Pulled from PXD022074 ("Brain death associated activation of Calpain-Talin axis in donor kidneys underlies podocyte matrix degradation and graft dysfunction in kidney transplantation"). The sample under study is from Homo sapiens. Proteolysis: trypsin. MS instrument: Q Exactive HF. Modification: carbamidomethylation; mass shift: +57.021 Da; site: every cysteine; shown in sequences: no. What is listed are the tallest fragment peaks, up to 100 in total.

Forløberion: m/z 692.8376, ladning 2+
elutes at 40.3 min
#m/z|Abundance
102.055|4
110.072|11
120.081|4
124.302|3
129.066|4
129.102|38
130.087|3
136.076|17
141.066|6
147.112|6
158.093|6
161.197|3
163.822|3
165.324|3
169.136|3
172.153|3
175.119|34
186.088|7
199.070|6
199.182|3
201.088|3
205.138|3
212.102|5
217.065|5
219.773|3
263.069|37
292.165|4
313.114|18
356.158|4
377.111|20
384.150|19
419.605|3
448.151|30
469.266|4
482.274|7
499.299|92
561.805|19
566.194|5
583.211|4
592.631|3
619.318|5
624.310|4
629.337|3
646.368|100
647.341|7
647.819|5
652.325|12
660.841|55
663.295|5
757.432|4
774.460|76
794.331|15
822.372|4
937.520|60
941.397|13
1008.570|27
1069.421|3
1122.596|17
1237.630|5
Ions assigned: 175.12 (y1), 499.30 (y4), 646.37 (y5), 774.46 (y6), 937.52 (y7), 469.27 (y7^2), 1008.57 (y8), 1122.60 (y9), 561.81 (y9^2), 1237.63 (y10), 619.32 (y10^2), 263.07 (b2), 377.11 (b3), 448.15 (b4), 158.09 (y1-17), 482.27 (y4-17), 629.34 (y5-17), 757.43 (y6-17), 199.07 (b2-64), 313.11 (b3-64), 384.15 (b4-64), 822.37 (b7-64), 660.84 (prec-64^2), 186.09 (int. NA), 212.10 (int. PN), 292.17 (int. YK), 120.08 (immonium F), 136.08 (immonium Y)
Rank 1: M[+15.9949]DNAYKFPNLR (confidence 0.99)
PTMs: oxidation on M1
Elemental formula: C61H93N17O18S
Calculated monoisotopic mass: 1383.6605 Da
Cleavages seen: 8 of 10
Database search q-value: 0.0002
Residues whose order the peaks leave open: P8-L10